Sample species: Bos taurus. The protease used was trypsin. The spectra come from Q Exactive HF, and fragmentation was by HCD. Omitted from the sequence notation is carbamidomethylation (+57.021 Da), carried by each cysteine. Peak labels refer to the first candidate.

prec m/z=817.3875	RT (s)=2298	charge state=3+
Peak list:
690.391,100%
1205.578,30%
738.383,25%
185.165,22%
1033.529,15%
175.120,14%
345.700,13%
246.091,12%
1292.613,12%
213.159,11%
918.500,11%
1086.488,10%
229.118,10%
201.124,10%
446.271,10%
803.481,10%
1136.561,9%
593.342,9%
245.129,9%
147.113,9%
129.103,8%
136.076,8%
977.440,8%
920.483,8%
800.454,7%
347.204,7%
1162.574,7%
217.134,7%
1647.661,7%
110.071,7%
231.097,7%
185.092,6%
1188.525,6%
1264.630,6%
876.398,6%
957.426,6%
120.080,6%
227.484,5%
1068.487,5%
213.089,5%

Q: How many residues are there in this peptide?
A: Peptide length = 21 residues.

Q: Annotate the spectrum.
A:
175.120,y1 +R
347.204,y3 +AT
446.271,y4 +V
593.342,y5 +F
690.391,y6 +P
345.700,y6^2
803.481,y7 +I
918.500,y8 +D
1033.529,y9 +D
1162.574,y10 +E
213.159,b2 +LV
957.426,b8
1086.488,b9 +E
1647.661,b14
1068.487,b9-H2O
185.165,a2
201.124,int(DI-CO)
217.134,int(PF-CO)
229.118,int(DI)
231.097,int(ET)
245.129,int(PF)
110.071,imm H
120.080,imm F
136.076,imm Y

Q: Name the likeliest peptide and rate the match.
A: LVYQHDNSETTEDDIPFVATR - 99%

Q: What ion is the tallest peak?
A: For m/z 690.391, the assignment is y6: the last 6 residues (PFVATR), charge 1+.